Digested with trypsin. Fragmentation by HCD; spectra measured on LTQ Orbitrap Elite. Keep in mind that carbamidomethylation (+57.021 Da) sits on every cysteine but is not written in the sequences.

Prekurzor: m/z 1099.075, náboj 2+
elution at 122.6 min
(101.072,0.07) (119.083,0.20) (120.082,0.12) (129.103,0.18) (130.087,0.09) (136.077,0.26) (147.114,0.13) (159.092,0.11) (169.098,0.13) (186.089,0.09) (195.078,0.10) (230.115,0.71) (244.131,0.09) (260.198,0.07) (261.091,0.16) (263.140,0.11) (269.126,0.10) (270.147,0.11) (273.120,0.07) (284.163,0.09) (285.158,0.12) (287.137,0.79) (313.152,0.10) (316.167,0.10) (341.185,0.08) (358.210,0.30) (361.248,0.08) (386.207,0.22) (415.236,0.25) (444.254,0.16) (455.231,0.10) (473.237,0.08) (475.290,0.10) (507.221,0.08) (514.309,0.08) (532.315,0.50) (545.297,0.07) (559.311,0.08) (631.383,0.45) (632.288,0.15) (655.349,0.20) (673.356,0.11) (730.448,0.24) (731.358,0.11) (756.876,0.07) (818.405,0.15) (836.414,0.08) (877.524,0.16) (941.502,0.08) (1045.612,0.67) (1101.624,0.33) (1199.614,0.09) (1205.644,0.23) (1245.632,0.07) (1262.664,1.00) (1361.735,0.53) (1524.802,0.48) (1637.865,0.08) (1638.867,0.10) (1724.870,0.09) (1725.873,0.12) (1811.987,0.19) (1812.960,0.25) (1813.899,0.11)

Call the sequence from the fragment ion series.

The precursor appears at m/z 1099.075 with charge 2+; its neutral mass is 2196.135 Da.

Starting from water plus a proton (19.018), the y series reads from the C-terminus:
y1 147.114: +128.096 = K
y2 260.198: +113.084 = L/I
y3 361.248: +101.050 = T
y4 475.290: +114.042 = N
y5 532.315: +57.025 = G
y6 631.383: +99.068 = V
y7 730.448: +99.065 = V
y8 877.524: +147.076 = F
y10 1045.612: +168.088 = a gap (could be A + P, in either order)
y11 1205.644: +160.032 = C(+57.02)
y12 1262.664: +57.020 = G
y13 1361.735: +99.071 = V
y14 1524.802: +163.067 = Y
Last y ion to whole peptide (MH+): 672.34 = a gap, not read here

b fragments, read from the N-terminus, starting with one proton (1.007):
b2 230.115: +229.108 = a gap (could be Q + T, in either order)
b3 287.137: +57.022 = G
b4 386.207: +99.070 = V
b5 473.237: +87.030 = S
b7 673.356: +200.119 = a gap (could be L/I + S, or T + V, in either order)
b8 836.414: +163.058 = Y

These singly charged ions give only part of the sequence: <229.108>GVS<200.119>YVGC<168.088>FVVGNTLK. L is written for L/I.

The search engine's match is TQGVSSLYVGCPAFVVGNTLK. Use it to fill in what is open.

- TQ: calculated 229.106, observed 229.108
- SL: calculated 200.116, observed 200.119
- PA: calculated 168.090, observed 168.088
The whole peptide comes to 2196.125 Da, against 2196.135 measured.

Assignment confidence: confident
Fragment annotation:
101.072	imm. Q
120.082	imm. F
129.103	y1-H2O
130.087	y1-NH3
136.077	imm. Y
147.114	y1
169.098	int PA
186.089	int QG
230.115	b2
244.131	int GVS
260.198	y2
263.140	int YV
269.126	b3-H2O
273.120	int GNT
285.158	int QGV
287.137	b3
316.167	int PAF
358.210	a4
361.248	y3
386.207	b4
415.236	int PAFV
455.231	b5-H2O
473.237	b5
475.290	y4
514.309	y5-H2O
532.315	y5
631.383	y6
655.349	b7-H2O
673.356	b7
730.448	y7
818.405	b8-H2O
836.414	b8
877.524	y8
1045.612	y10
1205.644	y11
1245.632	y12-NH3
1262.664	y12
1361.735	y13
1524.802	y14
1637.865	y15
1638.867	y15 isotope